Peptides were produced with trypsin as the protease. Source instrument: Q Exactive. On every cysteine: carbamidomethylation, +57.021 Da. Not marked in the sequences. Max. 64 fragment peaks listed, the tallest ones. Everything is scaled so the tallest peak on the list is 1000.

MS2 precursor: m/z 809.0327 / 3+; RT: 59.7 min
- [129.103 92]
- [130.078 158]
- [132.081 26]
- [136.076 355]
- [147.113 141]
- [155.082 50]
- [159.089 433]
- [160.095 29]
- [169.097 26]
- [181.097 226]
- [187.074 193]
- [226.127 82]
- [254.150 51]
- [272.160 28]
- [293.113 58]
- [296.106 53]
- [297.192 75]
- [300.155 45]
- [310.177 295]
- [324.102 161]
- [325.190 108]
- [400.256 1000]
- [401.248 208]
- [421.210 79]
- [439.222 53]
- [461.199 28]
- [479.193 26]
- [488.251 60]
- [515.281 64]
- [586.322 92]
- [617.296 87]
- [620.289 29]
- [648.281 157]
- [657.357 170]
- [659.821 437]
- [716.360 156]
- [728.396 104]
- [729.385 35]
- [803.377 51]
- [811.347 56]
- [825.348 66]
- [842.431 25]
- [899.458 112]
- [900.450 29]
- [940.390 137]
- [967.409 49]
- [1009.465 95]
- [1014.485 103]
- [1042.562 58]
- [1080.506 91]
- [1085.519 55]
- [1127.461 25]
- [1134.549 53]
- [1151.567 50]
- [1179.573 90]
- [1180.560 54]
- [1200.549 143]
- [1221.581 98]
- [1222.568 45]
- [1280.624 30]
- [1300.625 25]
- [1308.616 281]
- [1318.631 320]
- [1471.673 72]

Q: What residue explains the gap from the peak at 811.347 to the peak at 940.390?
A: The gap equals 129.043 and corresponds to glutamate (E), which has a residue mass of 129.043.

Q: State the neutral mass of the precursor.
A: Take the m/z, subtract 1.00728, multiply what remains by 3, and you get 2424.076 Da.

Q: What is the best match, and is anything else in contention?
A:
1) YCPAGVYEWVDADGNAAADPGVK | 0.99

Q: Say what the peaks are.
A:
m/z 129.103: y1-H2O+
m/z 136.076: immonium Y
m/z 147.113: y1+
m/z 155.082: internal PG
m/z 159.089: immonium W
m/z 169.097: internal PA
m/z 254.150: internal PGV
m/z 293.113: internal YE
m/z 296.106: a2+
m/z 324.102: b2+
m/z 325.190: internal PAGV
m/z 400.256: y4+
m/z 479.193: internal YEW
m/z 488.251: internal PAGVY
m/z 515.281: y5+
m/z 586.322: y6+
m/z 617.296: internal PAGVYE
m/z 620.289: a6+
m/z 648.281: b6+
m/z 657.357: y7+
m/z 728.396: y8+
m/z 811.347: b7+
m/z 842.431: y9+
m/z 899.458: y10+
m/z 940.390: b8+
m/z 1014.485: y11+
m/z 1085.519: y12+
m/z 1200.549: y13+

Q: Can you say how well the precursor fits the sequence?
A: Calculated m/z: 809.0304; error: +2.9 ppm.

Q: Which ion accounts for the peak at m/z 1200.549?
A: The signal at m/z 1200.549 corresponds to y13+, namely the last 13 residues (DADGNAAADPGVK), charge 1+.